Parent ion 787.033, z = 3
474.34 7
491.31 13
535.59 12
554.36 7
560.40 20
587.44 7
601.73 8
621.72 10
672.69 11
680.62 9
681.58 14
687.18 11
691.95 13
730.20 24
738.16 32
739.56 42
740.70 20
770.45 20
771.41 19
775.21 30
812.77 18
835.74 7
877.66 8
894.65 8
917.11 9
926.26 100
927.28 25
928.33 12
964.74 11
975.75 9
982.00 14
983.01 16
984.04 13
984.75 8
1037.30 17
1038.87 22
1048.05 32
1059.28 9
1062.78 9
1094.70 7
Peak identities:
- y5, 554.36
- y14 2+, 739.56
- y15 2+ +F, 812.77
- y16 2+ +E, 877.66
- y17 2+ +P, 926.26
- y18 2+ +N, 983.01
- b10 2+, 587.44
- b12 2+ +GM, 681.58
- y17-H2O 2+, 917.11
- b4-H2O, 491.31
Interpretation: EK[+8.0142]ENPEFPHGGMDESLGVENK[+8.0142]
Reliability: 90%
Close rivals: none
Modified residues: a heavy SILAC label on K2 and a heavy SILAC label on K21
Theoretical neutral mass: 2358.0769 Da
Backbone bonds with an ion: 8 of 20
Protein match: Dystonin (Dst, Q91ZU6)

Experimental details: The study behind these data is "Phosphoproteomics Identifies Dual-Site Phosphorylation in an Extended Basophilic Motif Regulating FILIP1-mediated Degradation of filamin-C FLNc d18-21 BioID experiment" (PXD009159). The biological source of the sample is Mus musculus. Conditions of this sample: strain: C2; material: myotubes; treatment: electrical pulse stimulation 4 h; time: differentiation day 4; extract: streptavidin pull-down of biotinylated proteins; mixed conditions: BirA* control, BirA*-FLNc d18-21 with biotin, BirA*-FLNc d18-21 without biotin. The digestion used trypsin. The instrument used was LTQ Orbitrap Elite. Fragment masses are of low resolution, good to about 0.5 m/z.